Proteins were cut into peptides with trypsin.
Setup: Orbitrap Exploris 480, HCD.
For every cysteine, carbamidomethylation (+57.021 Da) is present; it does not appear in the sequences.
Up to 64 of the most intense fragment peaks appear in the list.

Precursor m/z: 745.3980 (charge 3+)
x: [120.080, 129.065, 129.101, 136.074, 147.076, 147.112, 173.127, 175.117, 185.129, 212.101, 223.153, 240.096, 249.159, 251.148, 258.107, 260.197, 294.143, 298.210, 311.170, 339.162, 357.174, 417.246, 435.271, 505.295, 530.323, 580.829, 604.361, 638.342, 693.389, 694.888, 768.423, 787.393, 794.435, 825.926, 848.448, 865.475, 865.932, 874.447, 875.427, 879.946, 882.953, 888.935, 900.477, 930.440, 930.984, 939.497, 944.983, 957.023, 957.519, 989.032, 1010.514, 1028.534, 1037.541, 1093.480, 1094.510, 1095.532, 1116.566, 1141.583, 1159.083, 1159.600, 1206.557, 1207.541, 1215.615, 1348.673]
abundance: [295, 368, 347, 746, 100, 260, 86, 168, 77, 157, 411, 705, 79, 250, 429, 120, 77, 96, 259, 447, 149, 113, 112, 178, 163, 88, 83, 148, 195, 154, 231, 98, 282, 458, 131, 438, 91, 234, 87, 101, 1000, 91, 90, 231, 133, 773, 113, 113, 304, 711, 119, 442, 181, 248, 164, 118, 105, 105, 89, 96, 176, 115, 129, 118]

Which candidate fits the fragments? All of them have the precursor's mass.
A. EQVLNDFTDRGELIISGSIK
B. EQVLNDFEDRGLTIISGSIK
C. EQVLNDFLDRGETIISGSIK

EQVLNDFLDRGETIISGSIK, option C. Looking at matched b and y ions, we get 11 for A, 11 for B and 13 for C.

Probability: 90%
Labelled peaks: {"147.11": "y1", "260.20": "y2", "604.36": "y6", "580.83": "y11^2", "638.34": "y12^2", "694.89": "y13^2", "768.42": "y14^2", "825.93": "y15^2", "882.95": "y16^2", "939.50": "y17^2", "989.03": "y18^2", "258.11": "b2", "357.17": "b3", "129.10": "y1-18", "874.45": "y16-17^2", "930.98": "y17-17^2", "240.10": "b2-18", "339.16": "b3-18", "120.08": "imm. F"}